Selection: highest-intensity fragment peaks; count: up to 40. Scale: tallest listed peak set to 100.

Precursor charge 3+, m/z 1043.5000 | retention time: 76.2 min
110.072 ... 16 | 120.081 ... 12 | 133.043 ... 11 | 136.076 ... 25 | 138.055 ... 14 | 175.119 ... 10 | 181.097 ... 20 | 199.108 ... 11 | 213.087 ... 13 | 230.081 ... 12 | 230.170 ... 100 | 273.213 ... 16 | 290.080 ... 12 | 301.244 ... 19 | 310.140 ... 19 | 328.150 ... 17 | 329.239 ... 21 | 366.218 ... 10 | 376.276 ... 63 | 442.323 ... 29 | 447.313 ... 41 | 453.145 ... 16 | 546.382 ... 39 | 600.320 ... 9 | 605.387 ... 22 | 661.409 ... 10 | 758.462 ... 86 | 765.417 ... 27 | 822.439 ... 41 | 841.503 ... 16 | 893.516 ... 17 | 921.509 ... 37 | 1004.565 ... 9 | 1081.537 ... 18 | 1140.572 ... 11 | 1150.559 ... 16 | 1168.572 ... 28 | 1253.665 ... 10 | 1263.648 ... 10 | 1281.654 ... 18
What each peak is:
| m/z | ion |
|---|---|
| 376.28 | y1 |
| 447.31 | y2 |
| 546.38 | y3 |
| 661.41 | y4 |
| 758.46 | y5 |
| 329.24 | b1 |
| 442.32 | b2 |
| 605.39 | b3 |
| 765.42 | b4 |
| 822.44 | b5 |
| 921.51 | b6 |
| 1081.54 | b7 |
| 1168.57 | b8 |
| 1281.65 | b9 |
| 841.50 | y6-CH4SO |
| 1004.57 | y7-CH4SO |
| 1150.56 | b8-H2O |
| 1263.65 | b9-H2O |
| 301.24 | a1 |
| 893.52 | a6 |
| 1140.57 | a8 |
| 1253.67 | a9 |
| 181.10 | int PT-H2O |
| 199.11 | int PT |
| 213.09 | int PD |
| 290.08 | int C(cam)E |
| 310.14 | int PTE-H2O |
| 328.15 | int PTE |
| 453.15 | int EYC(cam) |
| 133.04 | Imm-C(cam) |
| 136.08 | Imm-Y |
| 230.17 | whole tag |
Top hit: (tmt)-VLYC(cam)GVC(cam)SLPTEYC(cam)EYM(ox)PDVAK(tmt) [0.99]
Mods: a TMT 6/10/11-plex tag on the N-terminus, carbamidomethylation on C4, carbamidomethylation on C7, carbamidomethylation on C14, oxidation on M17 and a TMT 6/10/11-plex tag on K22
Chemical formula: C132[13C]8H216N28[15N]2O42S4
Calculated monoisotopic mass: 3127.4780 Da
Precursor mass error: +0.0 ppm
Backbone bonds with an ion: 14 of 21
Protein match: Density-regulated protein (Denr, Q9CQJ6)
Species: Mus musculus
Measured neutral mass: 3127.478 Da

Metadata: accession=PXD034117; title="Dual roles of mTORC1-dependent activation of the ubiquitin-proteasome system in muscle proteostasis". Species sampled: Mus musculus. Experimental condition: material: skeletal muscle. Peptides were produced with trypsin as the protease. Source instrument: Q Exactive HF.